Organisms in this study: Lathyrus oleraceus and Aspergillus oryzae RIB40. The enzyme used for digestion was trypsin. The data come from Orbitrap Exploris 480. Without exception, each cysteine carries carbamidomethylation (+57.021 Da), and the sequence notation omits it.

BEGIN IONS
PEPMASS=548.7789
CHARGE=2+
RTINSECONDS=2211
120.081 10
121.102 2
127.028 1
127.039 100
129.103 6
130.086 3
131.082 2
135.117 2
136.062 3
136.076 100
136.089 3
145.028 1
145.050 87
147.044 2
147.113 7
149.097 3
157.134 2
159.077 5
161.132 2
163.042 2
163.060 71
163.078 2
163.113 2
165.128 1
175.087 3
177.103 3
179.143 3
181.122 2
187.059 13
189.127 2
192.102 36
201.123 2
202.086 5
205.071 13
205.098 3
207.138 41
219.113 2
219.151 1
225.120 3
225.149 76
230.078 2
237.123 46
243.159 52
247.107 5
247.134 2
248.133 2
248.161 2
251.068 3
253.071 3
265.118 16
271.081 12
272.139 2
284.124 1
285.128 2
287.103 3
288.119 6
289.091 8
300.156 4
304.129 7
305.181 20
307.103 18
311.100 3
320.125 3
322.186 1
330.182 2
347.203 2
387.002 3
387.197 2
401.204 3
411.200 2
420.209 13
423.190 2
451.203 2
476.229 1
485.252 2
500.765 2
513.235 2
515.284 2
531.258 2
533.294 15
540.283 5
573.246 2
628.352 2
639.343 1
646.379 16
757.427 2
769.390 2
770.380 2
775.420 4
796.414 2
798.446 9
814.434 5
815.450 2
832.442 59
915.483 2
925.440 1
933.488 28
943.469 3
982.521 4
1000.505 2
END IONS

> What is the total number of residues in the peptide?
10 residues in total.

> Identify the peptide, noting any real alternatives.
YTGELLDGTK [99%]

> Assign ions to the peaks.
y1-H2O = 129.103; y1-NH3 = 130.086; immonium Y = 136.076; y1 = 147.113; a2 = 237.123; b2-H2O = 247.107; y2 = 248.161; b2 = 265.118; internal TGE = 288.119; internal GEL = 300.156; b3-H2O = 304.129; y3 = 305.181; internal TGEL = 401.204; y4 = 420.209; y5-H2O = 515.284; y5 = 533.294; y6 = 646.379; y7 = 775.420; y8-H2O = 814.434; y8 = 832.442; y9-H2O = 915.483; y9 = 933.488

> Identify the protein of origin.
DNA, SC005 (AO090005000327, Q2USR1, Aspergillus oryzae), residues 94 to 103.